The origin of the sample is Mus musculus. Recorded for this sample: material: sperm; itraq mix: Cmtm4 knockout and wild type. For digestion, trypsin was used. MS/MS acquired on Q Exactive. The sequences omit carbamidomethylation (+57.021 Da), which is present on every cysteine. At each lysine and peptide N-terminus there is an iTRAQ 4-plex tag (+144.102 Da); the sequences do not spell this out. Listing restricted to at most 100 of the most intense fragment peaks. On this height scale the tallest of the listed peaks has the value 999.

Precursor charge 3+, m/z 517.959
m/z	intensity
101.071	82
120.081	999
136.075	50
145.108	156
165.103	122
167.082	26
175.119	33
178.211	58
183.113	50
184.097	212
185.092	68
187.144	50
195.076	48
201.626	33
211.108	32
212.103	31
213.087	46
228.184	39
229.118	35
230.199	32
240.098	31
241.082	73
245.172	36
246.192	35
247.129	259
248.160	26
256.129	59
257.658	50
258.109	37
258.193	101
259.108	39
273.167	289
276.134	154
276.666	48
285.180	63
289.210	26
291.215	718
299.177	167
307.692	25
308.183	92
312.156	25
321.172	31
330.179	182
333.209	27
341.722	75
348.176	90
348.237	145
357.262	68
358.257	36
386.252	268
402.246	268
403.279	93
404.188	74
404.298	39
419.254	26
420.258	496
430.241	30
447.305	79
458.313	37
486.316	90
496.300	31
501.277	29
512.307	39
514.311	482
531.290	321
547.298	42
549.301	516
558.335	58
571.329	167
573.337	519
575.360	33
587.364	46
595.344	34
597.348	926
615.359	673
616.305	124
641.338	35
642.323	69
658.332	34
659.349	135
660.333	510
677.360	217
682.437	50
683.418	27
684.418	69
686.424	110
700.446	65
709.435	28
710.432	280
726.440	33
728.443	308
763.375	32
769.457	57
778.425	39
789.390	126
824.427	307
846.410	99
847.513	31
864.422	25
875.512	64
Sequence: QLQTLFQEEK (firm)
Elemental formula: C64[13C]6H114N16[15N]2O21
Explained intensity: 65%
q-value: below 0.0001
From protein: UDP-glucose:glycoprotein glucosyltransferase 1 (Uggt1, Q6P5E4)
Protein's organism: Mus musculus
Precursor neutral mass: 1550.855 Da
Order not shown by the fragments: none
Marked peaks:
101.071	Q immonium
120.081	F immonium
145.108	cleaved tag
201.626	y2-H2O++
240.098	internal QE-H2O
245.172	a1
258.109	internal QE
273.167	b1
276.134	internal FQ
291.215	y1
330.179	y4-H2O++
358.257	a2
386.252	b2
402.246	y2-H2O
420.258	y2
486.316	a3
496.300	b3-H2O
514.311	b3
531.290	y3-H2O
549.301	y3
587.364	a4
597.348	b4-H2O
615.359	b4
659.349	y4-H2O
660.333	y4-NH3
677.360	y4
700.446	a5
710.432	b5-H2O
728.443	b5
824.427	y5
847.513	a6
875.512	b6